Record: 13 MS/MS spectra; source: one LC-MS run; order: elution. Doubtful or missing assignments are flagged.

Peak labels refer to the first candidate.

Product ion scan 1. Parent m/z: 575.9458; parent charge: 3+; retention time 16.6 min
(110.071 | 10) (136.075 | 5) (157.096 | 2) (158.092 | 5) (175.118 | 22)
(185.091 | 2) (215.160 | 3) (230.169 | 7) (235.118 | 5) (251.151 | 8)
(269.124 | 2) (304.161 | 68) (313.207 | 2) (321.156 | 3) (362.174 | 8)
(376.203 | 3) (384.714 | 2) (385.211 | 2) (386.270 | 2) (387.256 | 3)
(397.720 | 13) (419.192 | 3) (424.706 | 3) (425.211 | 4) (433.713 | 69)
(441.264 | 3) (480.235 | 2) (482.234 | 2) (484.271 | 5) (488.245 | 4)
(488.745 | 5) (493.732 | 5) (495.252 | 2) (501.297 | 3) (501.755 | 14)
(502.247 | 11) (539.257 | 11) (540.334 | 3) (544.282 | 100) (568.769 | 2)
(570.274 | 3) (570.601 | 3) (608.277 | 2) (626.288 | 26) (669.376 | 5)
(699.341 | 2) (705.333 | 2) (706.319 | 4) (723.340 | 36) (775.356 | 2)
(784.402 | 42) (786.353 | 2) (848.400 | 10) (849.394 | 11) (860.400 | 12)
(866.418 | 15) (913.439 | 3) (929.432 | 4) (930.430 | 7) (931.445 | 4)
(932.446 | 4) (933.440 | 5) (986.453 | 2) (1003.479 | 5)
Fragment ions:
175.118	y_1
425.211	y_3
482.234	y_4
539.257	y_5
626.288	y_6
723.340	y_7
362.174	y_7^2
860.400	y_8
386.270	b_1
501.297	b_2
251.151	b_2^2
376.203	b_4^2
866.418	b_5
433.713	b_5^2
1003.479	b_6
502.247	b_6^2
158.092	y_1-NH3
321.156	y_2-NH3
608.277	y_6-H2O
705.333	y_7-H2O
706.319	y_7-NH3
484.271	b_2-NH3
848.400	b_5-H2O
849.394	b_5-NH3
424.706	b_5-H2O^2
986.453	b_6-NH3
493.732	b_6-NH3^2
157.096	int. PS-CO
185.091	int. PS
235.118	int. HP
110.071	H immonium
136.075	Y immonium
230.169	intact tag
Ranked matches:
#1 (+229.16)-RDYSDHPSGGSYR, probability 99%
Mods: a TMT 6/10/11-plex tag on the N-terminus
Precursor mass error: +5.0 ppm
Share of listed intensity explained: 50%
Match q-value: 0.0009
Order taken from the database: Y3-S4, S11-Y12

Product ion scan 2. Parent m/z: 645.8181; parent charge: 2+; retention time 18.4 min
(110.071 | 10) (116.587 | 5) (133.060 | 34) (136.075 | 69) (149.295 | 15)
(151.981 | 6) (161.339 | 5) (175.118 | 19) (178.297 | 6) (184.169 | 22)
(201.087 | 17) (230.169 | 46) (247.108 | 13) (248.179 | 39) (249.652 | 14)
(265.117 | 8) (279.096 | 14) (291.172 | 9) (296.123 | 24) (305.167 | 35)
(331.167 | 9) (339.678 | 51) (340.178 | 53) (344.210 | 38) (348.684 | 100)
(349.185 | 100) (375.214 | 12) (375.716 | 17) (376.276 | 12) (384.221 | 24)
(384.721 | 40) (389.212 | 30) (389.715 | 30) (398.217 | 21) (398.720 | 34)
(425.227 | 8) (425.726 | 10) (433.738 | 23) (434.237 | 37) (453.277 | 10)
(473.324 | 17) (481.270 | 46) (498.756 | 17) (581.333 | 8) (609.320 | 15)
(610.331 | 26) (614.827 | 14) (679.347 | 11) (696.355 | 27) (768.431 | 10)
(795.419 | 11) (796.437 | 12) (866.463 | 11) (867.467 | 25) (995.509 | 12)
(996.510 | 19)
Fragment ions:
133.060	y_1
296.123	y_2
344.210	b_1
481.270	b_2
609.320	b_3
696.355	b_4
348.684	b_4^2
795.419	b_5
398.217	b_5^2
866.463	b_6
433.738	b_6^2
995.509	b_7
279.096	y_2-NH3
339.678	b_4-H2O^2
389.212	b_5-H2O^2
425.227	b_6-NH3^2
453.277	a_2
581.333	a_3
201.087	int. AE
110.071	H immonium
136.075	Y immonium
230.169	intact tag
389.715	b_5-H2O^2 M+1
Ranked matches:
#1 (+229.16)-NHQSVAEYN, probability 99%
Mods: a TMT 6/10/11-plex tag on the N-terminus
Precursor mass error: +1.0 ppm
Share of listed intensity explained: 48%
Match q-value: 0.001
Order taken from the database: none

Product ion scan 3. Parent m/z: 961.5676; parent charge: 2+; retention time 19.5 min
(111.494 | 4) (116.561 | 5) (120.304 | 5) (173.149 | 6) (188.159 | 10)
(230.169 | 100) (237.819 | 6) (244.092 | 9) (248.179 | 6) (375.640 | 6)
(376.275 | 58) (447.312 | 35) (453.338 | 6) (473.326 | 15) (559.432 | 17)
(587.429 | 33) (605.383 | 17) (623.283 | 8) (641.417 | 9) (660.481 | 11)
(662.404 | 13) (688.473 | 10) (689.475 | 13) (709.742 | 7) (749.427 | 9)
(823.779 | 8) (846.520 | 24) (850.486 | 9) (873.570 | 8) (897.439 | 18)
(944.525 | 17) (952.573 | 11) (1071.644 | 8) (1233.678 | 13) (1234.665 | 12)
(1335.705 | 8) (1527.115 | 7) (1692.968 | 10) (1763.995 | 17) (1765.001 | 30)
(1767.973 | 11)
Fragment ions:
376.275	y_1
447.312	y_2
662.404	y_4
749.427	y_5
850.486	y_6
1233.678	y_10
587.429	b_1
688.473	b_2
1071.644	b_6
559.432	a_1
660.481	a_2
952.573	precursor-NH3^2
230.169	intact tag
689.475	b_2 M+1
Ranked matches:
#1 (+229.16)-K(+229.16)TPSQATSSQAK(+229.16) as its M+1 isotope, probability 90%
#2 (+229.16)-K(+229.16)TPSQ(+0.98)ATSSQAK(+229.16), probability 5%
Mods: a TMT 6/10/11-plex tag on the N-terminus, a TMT 6/10/11-plex tag on K1 and a TMT 6/10/11-plex tag on K12
Share of listed intensity explained: 54%
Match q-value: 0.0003
Order taken from the database: P3-A6, S9-Q10

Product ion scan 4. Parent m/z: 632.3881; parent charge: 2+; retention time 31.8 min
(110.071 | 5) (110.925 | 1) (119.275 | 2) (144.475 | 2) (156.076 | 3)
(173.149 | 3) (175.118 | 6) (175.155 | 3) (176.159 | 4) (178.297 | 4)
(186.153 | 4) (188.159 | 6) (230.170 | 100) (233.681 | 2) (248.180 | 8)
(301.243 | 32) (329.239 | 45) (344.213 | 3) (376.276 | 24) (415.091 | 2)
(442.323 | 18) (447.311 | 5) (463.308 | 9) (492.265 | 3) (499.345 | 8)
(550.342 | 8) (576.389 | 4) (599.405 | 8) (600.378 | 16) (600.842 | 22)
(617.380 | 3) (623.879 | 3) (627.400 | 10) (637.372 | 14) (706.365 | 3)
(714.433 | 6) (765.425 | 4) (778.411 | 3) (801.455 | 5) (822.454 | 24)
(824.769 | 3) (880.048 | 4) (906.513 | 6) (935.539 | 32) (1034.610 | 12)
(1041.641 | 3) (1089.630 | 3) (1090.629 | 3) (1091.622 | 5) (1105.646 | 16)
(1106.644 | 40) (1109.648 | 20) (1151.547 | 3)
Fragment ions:
376.276	y_1
463.308	y_2
550.342	y_3
637.372	y_4
765.425	y_5
822.454	y_6
935.539	y_7
329.239	b_1
442.323	b_2
499.345	b_3
627.400	b_4
714.433	b_5
801.455	b_6
301.243	a_1
599.405	a_4
623.879	precursor-NH3^2
230.170	intact tag
Ranked matches:
#1 (+229.16)-VLGQSSSK(+229.16), probability 99%
Mods: a TMT 6/10/11-plex tag on the N-terminus and a TMT 6/10/11-plex tag on K8
Precursor mass error: +1.3 ppm
Share of listed intensity explained: 60%
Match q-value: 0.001
Order taken from the database: none

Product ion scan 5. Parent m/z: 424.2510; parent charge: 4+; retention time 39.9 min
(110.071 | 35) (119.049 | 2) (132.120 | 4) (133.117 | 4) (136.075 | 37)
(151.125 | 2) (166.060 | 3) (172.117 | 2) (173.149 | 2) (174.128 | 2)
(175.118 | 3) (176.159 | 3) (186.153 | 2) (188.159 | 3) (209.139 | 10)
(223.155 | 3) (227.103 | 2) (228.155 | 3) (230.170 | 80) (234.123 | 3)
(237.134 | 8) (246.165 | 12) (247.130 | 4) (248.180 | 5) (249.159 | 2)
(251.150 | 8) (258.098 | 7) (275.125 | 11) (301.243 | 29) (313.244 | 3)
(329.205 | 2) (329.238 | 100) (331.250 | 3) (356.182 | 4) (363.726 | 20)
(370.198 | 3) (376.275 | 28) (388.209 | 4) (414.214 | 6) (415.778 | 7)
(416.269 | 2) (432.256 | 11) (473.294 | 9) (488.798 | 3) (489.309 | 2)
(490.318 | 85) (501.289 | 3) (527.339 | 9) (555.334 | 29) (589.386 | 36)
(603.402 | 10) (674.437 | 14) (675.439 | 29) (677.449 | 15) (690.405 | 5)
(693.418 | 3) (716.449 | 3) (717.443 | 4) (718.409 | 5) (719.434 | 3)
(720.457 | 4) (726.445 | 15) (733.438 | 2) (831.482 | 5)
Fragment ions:
376.275	y_1
490.318	y_2
589.386	y_3
726.445	y_4
363.726	y_4^2
432.256	y_5^2
488.798	y_6^2
329.238	b_1
555.334	b_3
831.482	b_5
473.294	y_2-NH3
301.243	a_1
527.339	a_3
209.139	int. HV-CO
223.155	int. LH-CO
227.103	int. PE
237.134	int. HV
247.130	int. HH-CO
251.150	int. LH
275.125	int. HH
388.209	int. LHH
414.214	int. YLH
110.071	H immonium
136.075	Y immonium
230.170	intact tag
Ranked matches:
#1 (+229.16)-VPEYLHHVNK(+229.16), probability 99%
Mods: a TMT 6/10/11-plex tag on the N-terminus and a TMT 6/10/11-plex tag on K10
Precursor mass error: +1.9 ppm
Share of listed intensity explained: 75%
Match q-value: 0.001
Order taken from the database: P2-E3

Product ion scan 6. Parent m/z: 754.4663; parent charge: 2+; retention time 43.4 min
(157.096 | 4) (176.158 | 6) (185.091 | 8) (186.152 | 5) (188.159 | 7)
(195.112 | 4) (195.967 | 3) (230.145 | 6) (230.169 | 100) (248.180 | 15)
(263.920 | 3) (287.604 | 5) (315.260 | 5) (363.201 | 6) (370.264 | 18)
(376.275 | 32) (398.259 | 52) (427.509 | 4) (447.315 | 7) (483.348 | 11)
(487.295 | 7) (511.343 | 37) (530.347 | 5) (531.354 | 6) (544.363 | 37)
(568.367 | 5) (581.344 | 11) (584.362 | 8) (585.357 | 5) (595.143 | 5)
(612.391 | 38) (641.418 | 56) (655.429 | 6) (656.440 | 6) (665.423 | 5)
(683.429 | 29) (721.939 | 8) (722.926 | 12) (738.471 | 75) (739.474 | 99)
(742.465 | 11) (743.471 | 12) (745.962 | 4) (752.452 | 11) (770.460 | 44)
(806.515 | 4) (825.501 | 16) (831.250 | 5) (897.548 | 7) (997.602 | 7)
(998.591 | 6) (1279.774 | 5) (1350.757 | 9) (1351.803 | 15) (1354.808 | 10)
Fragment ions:
376.275	y_1
447.315	y_2
544.363	y_3
641.418	y_4
738.471	y_5
825.501	y_6
398.259	b_2
511.343	b_3
612.391	b_4
683.429	b_5
770.460	b_6
665.423	b_5-H2O
752.452	b_6-H2O
370.264	a_2
483.348	a_3
655.429	a_5
742.465	a_6
157.096	int. SP-CO
185.091	int. SP
195.112	int. PP
363.201	int. PPPA
230.169	intact tag
Ranked matches:
#1 (+229.16)-PALTASPPPAK(+229.16), probability 99%
Mods: a TMT 6/10/11-plex tag on the N-terminus and a TMT 6/10/11-plex tag on K11
Precursor mass error: +0.3 ppm
Share of listed intensity explained: 66%
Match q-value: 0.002
Order taken from the database: P1-A2

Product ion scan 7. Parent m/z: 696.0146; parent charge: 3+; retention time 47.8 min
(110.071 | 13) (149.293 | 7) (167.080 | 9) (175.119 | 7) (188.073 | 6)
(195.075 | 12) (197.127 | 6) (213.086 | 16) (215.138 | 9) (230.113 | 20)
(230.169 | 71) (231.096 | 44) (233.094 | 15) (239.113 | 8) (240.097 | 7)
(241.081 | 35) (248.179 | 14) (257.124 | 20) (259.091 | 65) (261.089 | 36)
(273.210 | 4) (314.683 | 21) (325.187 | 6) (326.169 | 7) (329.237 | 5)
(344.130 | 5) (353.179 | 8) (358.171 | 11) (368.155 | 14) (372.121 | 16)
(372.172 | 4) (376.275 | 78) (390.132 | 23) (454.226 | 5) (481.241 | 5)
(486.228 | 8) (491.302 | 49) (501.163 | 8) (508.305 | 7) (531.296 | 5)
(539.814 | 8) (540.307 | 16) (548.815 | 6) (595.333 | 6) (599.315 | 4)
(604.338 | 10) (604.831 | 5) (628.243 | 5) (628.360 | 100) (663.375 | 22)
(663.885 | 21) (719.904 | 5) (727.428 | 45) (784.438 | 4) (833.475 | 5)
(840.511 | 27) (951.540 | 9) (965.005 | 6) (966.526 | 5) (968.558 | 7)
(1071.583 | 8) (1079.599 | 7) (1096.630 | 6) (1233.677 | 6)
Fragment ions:
376.275	y_1
491.302	y_2
628.360	y_3
314.683	y_3^2
727.428	y_4
840.511	y_5
1096.630	y_7
548.815	y_7^2
663.375	y_9^2
784.438	y_11^2
259.091	b_2
390.132	b_3
951.540	y_6-NH3
1079.599	y_7-NH3
539.814	y_7-H2O^2
540.307	y_7-NH3^2
604.338	y_8-NH3^2
241.081	b_2-H2O
372.121	b_3-H2O
501.163	b_4-H2O
231.096	a_2
197.127	int. IT-H2O
215.138	int. IT
230.113	int. TQ
233.094	int. EM-CO
257.124	int. QQ
261.089	int. EM
358.171	int. TQQ
486.228	int. TQQQ
110.071	H immonium
230.169	intact tag
Ranked matches:
#1 EEMEEITQQQLVHDK(+229.16), probability 99%
Mods: a TMT 6/10/11-plex tag on K15
Precursor mass error: -1.5 ppm
Share of listed intensity explained: 77%
Order taken from the database: E5-I6, T7-Q8

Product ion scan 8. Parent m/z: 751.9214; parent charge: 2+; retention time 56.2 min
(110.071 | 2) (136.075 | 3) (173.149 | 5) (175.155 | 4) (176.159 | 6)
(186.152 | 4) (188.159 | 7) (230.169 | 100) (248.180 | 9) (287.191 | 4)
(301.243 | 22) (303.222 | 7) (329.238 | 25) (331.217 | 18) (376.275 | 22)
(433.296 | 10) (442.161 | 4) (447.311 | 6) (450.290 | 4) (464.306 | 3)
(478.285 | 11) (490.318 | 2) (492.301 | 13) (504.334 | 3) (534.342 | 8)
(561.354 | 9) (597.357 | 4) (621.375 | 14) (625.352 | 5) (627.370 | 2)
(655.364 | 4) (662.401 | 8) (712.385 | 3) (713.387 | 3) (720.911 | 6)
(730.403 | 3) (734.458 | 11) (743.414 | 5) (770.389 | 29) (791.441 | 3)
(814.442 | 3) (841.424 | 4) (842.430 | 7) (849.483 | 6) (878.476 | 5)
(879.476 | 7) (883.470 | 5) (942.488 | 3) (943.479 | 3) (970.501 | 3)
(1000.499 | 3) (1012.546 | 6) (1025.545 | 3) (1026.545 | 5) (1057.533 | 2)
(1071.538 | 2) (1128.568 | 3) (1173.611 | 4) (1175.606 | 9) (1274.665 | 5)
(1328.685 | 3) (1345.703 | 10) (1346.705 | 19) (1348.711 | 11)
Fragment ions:
376.275	y_1
433.296	y_2
504.334	y_3
561.354	y_4
662.401	y_5
791.441	y_6
878.476	y_7
1025.545	y_8
331.217	b_1
478.285	b_2
625.352	b_3
712.385	b_4
841.424	b_5
303.222	a_1
450.290	a_2
597.357	a_3
230.169	intact tag
Ranked matches:
#1 (+229.16)-TFFSETGAGK(+229.16), probability 90%
Mods: a TMT 6/10/11-plex tag on the N-terminus and a TMT 6/10/11-plex tag on K10
Precursor mass error: +6.7 ppm
Share of listed intensity explained: 40%
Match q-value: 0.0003
Order taken from the database: none

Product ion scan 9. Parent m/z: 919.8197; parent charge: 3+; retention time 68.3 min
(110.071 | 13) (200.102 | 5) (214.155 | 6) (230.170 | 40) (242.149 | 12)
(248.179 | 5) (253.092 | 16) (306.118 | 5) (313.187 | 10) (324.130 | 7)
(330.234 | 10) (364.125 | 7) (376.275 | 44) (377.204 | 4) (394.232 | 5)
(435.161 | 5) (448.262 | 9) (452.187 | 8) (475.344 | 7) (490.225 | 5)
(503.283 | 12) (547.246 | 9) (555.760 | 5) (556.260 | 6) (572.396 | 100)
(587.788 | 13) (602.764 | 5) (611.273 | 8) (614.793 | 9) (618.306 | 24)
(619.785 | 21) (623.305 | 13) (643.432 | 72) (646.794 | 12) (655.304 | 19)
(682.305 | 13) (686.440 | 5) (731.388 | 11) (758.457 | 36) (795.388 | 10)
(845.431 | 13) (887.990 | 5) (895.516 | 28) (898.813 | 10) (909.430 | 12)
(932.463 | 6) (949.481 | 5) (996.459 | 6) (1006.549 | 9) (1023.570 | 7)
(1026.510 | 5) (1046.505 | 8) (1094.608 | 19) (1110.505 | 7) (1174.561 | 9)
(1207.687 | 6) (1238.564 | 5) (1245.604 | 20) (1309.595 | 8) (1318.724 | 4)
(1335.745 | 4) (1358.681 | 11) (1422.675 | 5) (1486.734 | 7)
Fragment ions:
376.275	y_1
475.344	y_2
572.396	y_3
643.432	y_4
758.457	y_5
895.516	y_6
448.262	y_6^2
1023.570	y_7
1094.608	y_8
1207.687	y_9
1335.745	y_10
377.204	b_1
682.305	b_3
795.388	b_4
909.430	b_5
996.459	b_6
1110.505	b_7
1238.564	b_8
1309.595	b_9
1422.675	b_10
1006.549	y_7-NH3
503.283	y_7-H2O^2
1318.724	y_10-NH3
618.306	b_3-CH4SO
731.388	b_4-CH4SO
845.431	b_5-CH4SO
932.463	b_6-CH4SO
1046.505	b_7-CH4SO
1174.561	b_8-CH4SO
1245.604	b_9-CH4SO
1358.681	b_10-CH4SO
1486.734	b_11-CH4SO
200.102	int. QA
214.155	int. IQ-CO
242.149	int. IQ
253.092	int. HD
313.187	int. QAI
324.130	int. HDA
452.187	int. AQHD
110.071	H immonium
230.170	intact tag
Ranked matches:
#1 (+229.16)-M(+15.99)W(+3.99)DLNSNQAIQIAQHDAPVK(+229.16), probability 90%
Mods: a TMT 6/10/11-plex tag on the N-terminus, oxidation on M1, oxidation to kynurenine on W2 and a TMT 6/10/11-plex tag on K20
Precursor mass error: +1.9 ppm
Share of listed intensity explained: 78%
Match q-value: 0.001
Order taken from the database: W2-D3

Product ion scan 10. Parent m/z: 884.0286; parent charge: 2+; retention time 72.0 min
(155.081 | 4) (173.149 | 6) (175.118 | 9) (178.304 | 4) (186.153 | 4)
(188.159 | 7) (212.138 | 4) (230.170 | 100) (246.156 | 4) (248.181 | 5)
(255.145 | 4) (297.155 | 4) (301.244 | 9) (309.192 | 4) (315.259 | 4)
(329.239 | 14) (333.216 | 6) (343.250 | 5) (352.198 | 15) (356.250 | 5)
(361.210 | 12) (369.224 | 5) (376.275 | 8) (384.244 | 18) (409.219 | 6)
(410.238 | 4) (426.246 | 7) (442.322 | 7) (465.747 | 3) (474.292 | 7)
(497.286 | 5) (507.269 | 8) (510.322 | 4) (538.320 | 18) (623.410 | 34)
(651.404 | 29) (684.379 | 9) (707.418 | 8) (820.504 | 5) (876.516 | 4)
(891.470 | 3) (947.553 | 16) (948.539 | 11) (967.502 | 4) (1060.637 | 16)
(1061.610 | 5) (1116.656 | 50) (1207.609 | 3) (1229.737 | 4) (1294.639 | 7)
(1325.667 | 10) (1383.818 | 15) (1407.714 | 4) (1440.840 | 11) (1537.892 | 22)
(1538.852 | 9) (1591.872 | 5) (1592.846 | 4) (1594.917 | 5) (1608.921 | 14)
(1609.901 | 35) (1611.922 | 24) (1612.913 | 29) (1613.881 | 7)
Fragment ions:
175.118	y_1
369.224	y_3
426.246	y_4
497.286	y_5
707.418	y_7
820.504	y_8
1116.656	y_12
1229.737	y_13
1383.818	y_15
1440.840	y_16
384.244	b_2
538.320	b_4
651.404	b_5
876.516	b_8
947.553	b_9
1060.637	b_10
255.145	y_2-NH3
352.198	y_3-NH3
409.219	y_4-NH3
356.250	a_2
510.322	a_4
623.410	a_5
297.155	int. PAGA
410.238	int. PAGAL
230.170	intact tag
Ranked matches:
#1 (+229.16)-PGPGLPAGALPLAGPPR, probability 99%
Mods: a TMT 6/10/11-plex tag on the N-terminus
Precursor mass error: +1.2 ppm
Share of listed intensity explained: 54%
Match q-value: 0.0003
Order taken from the database: P3-G4, P6-G8, P11-L12

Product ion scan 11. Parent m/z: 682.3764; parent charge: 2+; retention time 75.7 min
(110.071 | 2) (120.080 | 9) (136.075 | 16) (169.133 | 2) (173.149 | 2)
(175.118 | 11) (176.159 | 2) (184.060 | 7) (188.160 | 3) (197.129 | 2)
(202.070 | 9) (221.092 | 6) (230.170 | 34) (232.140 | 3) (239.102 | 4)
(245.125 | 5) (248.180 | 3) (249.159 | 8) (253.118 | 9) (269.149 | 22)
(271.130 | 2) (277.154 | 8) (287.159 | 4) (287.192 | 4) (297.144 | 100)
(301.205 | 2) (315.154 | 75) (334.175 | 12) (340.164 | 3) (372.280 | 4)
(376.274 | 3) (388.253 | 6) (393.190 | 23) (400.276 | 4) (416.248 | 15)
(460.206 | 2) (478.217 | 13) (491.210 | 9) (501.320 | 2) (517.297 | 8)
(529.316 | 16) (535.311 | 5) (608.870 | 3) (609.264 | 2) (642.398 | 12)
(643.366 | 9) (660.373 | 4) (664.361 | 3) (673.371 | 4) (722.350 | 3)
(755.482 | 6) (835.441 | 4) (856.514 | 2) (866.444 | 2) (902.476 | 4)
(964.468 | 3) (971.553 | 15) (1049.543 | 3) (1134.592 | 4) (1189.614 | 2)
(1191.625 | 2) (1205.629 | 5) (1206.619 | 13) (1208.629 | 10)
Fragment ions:
175.118	y_1
393.190	y_3
609.264	y_5
722.350	y_6
835.441	y_7
964.468	y_8
287.192	b_1
400.276	b_2
529.316	b_3
642.398	b_4
755.482	b_5
971.553	b_7
1189.614	b_9
245.125	y_2-NH3
372.280	a_2
501.320	a_3
673.371	precursor-H2O^2
230.170	intact tag
Ranked matches:
#1 (+229.16)-GLEILTDMSR, probability 50%
#2 (+229.16)-GIEILTDMSR, probability 50%

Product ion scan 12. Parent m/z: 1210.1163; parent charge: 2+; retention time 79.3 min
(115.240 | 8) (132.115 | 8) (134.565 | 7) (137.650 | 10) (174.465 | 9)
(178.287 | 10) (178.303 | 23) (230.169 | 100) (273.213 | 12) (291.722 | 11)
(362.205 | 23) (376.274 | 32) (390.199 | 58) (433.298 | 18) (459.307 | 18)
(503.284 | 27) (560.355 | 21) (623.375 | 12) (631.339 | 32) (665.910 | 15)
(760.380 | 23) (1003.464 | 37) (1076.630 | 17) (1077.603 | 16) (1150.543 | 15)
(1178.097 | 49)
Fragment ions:
376.274	y_1
390.199	b_1
503.284	b_2
631.339	b_3
760.380	b_4
1003.464	b_6
1150.543	b_7
459.307	y_2-CH4SO
560.355	y_3-CH4SO
1076.630	y_8-CH4SO
362.205	a_1
230.169	intact tag
Ranked matches:
#1 (+229.16)-C(+57.02)IQEQDFQGFAQLTM(+15.99)K(+229.16) as its M+1 isotope, probability 90%
Mods: a TMT 6/10/11-plex tag on the N-terminus, carbamidomethylation on C1, oxidation on M15 and a TMT 6/10/11-plex tag on K16
Share of listed intensity explained: 66%
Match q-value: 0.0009
Order taken from the database: Q5-D6, Q8-M15

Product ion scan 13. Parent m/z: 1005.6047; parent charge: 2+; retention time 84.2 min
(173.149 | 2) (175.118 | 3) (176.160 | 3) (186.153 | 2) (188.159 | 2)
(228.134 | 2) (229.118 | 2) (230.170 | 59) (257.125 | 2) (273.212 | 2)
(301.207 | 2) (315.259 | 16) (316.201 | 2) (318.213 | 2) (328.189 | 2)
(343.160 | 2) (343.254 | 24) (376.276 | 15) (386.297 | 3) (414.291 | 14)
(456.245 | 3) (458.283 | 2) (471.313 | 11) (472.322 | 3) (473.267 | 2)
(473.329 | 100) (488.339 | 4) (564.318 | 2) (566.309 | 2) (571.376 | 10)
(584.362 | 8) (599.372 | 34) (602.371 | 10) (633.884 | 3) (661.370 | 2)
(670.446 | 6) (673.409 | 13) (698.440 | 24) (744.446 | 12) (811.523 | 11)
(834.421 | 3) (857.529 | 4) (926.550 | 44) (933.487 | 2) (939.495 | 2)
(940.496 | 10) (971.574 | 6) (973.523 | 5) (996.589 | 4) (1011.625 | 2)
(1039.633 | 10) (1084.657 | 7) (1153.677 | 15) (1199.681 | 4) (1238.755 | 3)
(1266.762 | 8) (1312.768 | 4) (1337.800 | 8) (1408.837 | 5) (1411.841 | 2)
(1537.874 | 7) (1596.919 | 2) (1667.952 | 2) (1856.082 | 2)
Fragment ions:
376.276	y_1
473.329	y_2
602.371	y_3
673.409	y_4
744.446	y_5
857.529	y_6
971.574	y_7
1084.657	y_8
1199.681	y_9
1312.768	y_10
1411.841	y_11
1596.919	y_13
1667.952	y_14
343.254	b_1
414.291	b_2
471.313	b_3
599.372	b_4
698.440	b_5
811.523	b_6
926.550	b_7
1039.633	b_8
1153.677	b_9
1266.762	b_10
1337.800	b_11
1408.837	b_12
1537.874	b_13
584.362	y_3-H2O
315.259	a_1
386.297	a_2
571.376	a_4
670.446	a_5
228.134	int. QV
229.118	int. LD
257.125	int. AGQ
328.189	int. VLD
343.160	int. DIN
456.245	int. QVLD
230.170	intact tag
Ranked matches:
#1 (+229.16)-IAGQVLDINLAAEPK(+229.16), probability 99%
Mods: a TMT 6/10/11-plex tag on the N-terminus and a TMT 6/10/11-plex tag on K15
Precursor mass error: +1.1 ppm
Share of listed intensity explained: 88%
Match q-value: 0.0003
Order taken from the database: none

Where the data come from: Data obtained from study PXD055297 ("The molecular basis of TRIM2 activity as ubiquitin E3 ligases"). Organisms in this study: Homo sapiens and Mus musculus. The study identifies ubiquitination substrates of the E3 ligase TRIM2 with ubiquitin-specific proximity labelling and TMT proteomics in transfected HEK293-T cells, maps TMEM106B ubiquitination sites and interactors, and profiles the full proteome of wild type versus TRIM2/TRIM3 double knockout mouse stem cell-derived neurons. Lysis, reduction/alkylation, SP3 trypsin digestion, TMT isobaric labelling, pooling, offline high pH reversed-phase fractionation; nanoLC C18 with DDA on Orbitrap Fusion Lumos, positive mode. Proteolysis: trypsin. Ions fragmented via HCD.